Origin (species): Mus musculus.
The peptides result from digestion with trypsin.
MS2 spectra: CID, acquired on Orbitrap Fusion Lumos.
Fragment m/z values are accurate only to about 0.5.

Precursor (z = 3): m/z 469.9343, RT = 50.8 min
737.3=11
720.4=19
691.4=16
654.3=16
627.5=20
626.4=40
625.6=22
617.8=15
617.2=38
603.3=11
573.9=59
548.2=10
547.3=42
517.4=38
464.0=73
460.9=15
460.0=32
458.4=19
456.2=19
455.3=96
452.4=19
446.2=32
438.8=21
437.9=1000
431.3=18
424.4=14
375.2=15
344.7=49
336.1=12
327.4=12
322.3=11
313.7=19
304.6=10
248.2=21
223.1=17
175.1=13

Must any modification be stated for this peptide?
Yes: a TMT 6/10/11-plex tag on the N-terminus and oxidation to kynurenine on W5.

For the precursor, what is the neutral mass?
First m/z − 1.00728, then × 3: 1406.781 Da.

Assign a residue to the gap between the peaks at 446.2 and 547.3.
Difference 101.1, in line with threonine (T) (residue mass 101.0).

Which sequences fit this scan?
(tmt)-RSPTW(kyn)TALSR
Certainty: very likely, 90%

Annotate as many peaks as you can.
y4 (446.2); b2-18 (455.3); b2-18+i (456.2); prec-18(3+) (464.0); b7(2+) (517.4); y5 (547.3); y5+i (548.2); b8(2+) (573.9); b9(2+) (617.2)